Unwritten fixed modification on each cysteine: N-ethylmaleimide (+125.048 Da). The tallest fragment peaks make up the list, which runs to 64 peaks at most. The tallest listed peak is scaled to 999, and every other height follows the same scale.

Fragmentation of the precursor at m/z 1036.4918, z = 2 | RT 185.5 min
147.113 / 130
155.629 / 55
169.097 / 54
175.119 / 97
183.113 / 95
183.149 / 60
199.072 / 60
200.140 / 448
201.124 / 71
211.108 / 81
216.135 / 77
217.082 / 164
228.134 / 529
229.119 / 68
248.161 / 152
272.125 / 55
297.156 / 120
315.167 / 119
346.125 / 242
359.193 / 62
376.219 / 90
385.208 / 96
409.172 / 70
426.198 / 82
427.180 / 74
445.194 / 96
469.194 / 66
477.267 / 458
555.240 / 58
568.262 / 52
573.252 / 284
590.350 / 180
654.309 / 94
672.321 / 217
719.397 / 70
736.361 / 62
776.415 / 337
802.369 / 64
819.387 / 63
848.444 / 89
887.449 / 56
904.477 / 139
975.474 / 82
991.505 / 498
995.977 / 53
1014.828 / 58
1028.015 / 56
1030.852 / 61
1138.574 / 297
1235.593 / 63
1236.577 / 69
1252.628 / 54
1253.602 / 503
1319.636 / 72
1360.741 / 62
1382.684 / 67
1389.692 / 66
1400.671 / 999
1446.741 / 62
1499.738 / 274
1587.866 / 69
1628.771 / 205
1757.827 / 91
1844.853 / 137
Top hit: NLSEEVFDFSQGQ(+0.98)ITQTK 99%
Formula: C90H138N22O34 | Precursor error: -2.7 ppm | Explained intensity: 83% | Bonds covered: 16 of 17 | Protein: Exportin-1 (emb, Q9TVM2) | Protein positions: 170-187 | Precursor neutral mass: 2070.969 Da | Residues the ladder does not order: N1-L2
Annotation:
ion	m/z
y1	147.113
internal-LS-H2O	183.113
internal-SE-H2O	199.072
a2	200.140
internal-LS	201.124
b2-NH3	211.108
internal-SE	217.082
b2	228.134
internal-EV	229.119
y2	248.161
b3-H2O	297.156
b3	315.167
internal-SEE	346.125
y3-NH3	359.193
y3	376.219
b4-H2O	426.198
b4-NH3	427.180
internal-SEEV	445.194
y4	477.267
b5-H2O	555.240
b5	573.252
y5	590.350
b6-H2O	654.309
b6	672.321
y6	719.397
y7	776.415
b7-NH3	802.369
b7	819.387
y8-NH3	887.449
y8	904.477
y9	991.505
y10	1138.574
y11-H2O	1235.593
y11-NH3	1236.577
y11	1253.602
y12	1400.671
y13	1499.738
y14	1628.771
y15	1757.827
y16	1844.853

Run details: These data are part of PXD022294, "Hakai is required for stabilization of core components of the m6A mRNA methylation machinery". Source organism: Drosophila melanogaster. Sample conditions: strain: S2R+; material: cells; genotype: control knockdown (lacZ dsRNA). Digestion was done with trypsin. Which instrument and fragmentation? Q Exactive Plus and HCD.